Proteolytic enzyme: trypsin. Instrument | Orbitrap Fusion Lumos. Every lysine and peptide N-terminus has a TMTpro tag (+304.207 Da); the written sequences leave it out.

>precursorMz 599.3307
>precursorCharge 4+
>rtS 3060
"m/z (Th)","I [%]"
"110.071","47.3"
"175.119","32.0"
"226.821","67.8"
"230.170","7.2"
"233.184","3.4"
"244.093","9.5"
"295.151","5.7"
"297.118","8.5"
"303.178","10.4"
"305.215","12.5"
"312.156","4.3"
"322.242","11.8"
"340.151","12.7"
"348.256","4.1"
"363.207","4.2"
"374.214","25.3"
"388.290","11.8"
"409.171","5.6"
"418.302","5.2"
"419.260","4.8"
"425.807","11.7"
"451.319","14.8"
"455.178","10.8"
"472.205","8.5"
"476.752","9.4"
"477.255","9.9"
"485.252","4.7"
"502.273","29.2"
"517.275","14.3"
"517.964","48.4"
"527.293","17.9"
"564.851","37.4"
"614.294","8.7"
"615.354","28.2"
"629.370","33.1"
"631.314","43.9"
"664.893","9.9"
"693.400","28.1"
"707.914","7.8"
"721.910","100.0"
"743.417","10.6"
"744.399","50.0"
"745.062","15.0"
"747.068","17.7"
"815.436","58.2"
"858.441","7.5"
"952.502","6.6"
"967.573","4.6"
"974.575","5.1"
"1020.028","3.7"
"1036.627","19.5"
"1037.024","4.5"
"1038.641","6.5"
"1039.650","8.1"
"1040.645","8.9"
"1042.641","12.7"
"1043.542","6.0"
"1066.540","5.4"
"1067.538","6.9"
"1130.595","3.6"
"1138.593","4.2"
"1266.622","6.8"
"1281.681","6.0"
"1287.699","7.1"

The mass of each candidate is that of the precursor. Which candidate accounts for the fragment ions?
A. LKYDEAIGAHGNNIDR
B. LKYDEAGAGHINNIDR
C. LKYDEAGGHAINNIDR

Answer: C
Matched b and y ion counts: 10 for A, 12 for B and 17 for C.

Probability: 99%
Ion assignments: 721.910 is b8²⁺, 815.436 is y7, 744.399 is y6, 110.071 is imm H, 631.314 is y5, 564.851 is b4²⁺, 629.370 is b5²⁺, 175.119 is y1, 693.400 is b7²⁺, 527.293 is b9³⁺, 517.275 is y4, 305.215 is intact tag, 425.807 is b2²⁺, 477.255 is y8²⁺ isotope, 664.893 is b6²⁺, 476.752 is y8²⁺, 614.294 is y5-NH3, 1067.538 is y10 isotope, 1266.622 is y12, 952.502 is y8, 1066.540 is y10, 418.302 is b1